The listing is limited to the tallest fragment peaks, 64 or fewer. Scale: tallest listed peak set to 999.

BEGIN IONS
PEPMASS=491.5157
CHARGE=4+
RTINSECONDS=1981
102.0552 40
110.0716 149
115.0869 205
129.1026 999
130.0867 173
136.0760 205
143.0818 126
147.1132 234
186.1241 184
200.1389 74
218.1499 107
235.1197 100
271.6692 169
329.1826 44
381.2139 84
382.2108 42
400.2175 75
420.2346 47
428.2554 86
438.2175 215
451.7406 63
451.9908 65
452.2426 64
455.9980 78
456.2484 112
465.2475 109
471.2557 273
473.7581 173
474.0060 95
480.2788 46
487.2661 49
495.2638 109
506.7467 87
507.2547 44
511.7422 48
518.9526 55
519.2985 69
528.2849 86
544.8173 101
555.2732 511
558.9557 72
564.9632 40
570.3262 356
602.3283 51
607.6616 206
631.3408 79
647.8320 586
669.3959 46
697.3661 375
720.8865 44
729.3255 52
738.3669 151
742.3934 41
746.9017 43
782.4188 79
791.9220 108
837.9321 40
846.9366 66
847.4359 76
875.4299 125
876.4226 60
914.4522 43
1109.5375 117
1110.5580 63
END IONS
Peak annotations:
y1 +K: 147.1132
y2 +A: 218.1499
y3 +Y: 381.2139
y4 +V: 480.2788
y6 +EE: 738.3669
y7 +H: 875.4299
y7²⁺: 438.2175
y8²⁺ +H: 506.7467
y9 +P: 1109.5375
y9²⁺: 555.2732
y11²⁺ +GK: 647.8320
y12²⁺ +V: 697.3661
y12³⁺: 465.2475
y13²⁺ +V: 746.9017
y14²⁺ +A: 782.4188
y15²⁺ +E: 846.9366
y15³⁺: 564.9632
y16³⁺ +K: 607.6616
y16⁴⁺: 455.9980
y17³⁺ +A: 631.3408
y17⁴⁺: 473.7581
b2 +AA: 143.0818
b4 +KE: 400.2175
b5 +A: 471.2557
b6 +V: 570.3262
b7 +V: 669.3959
b11²⁺: 544.8173
b13³⁺ +HE: 452.2426
b14²⁺ +E: 742.3934
b14³⁺: 495.2638
b15²⁺ +V: 791.9220
b15³⁺: 528.2849
y1-H2O: 129.1026
y1-NH3: 130.0867
y2-H2O: 200.1389
y15-H2O²⁺: 837.9321
b4-H2O: 382.2108
a2: 115.0869
internal-GK: 186.1241
internal-PH: 235.1197
internal-AKE: 329.1826
internal-GKPH: 420.2346
imm. E: 102.0552
imm. H: 110.0716
imm. Y: 136.0760
y16⁴⁺ iso1: 456.2484
y17⁴⁺ iso1: 474.0060
y15²⁺ iso1: 847.4359
Top hit: AAKEAVVGKPHHEEVYAK (confident, 99%)
Mods: none | Chemical formula: C88H139N25O26 | Calculated monoisotopic mass: 1962.0323 Da | Precursor mass error: +0.7 ppm | Cleavages seen: 16 of 17 | Residues the ladder does not order: G8-K9

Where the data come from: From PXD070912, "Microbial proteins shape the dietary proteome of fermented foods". Recorded for this sample: material: tempeh; extract: SDS lysate, S-Trap tryptic peptides. The enzyme used for digestion was trypsin. Fragmentation was carried out by HCD, with Orbitrap Exploris 480 as the instrument.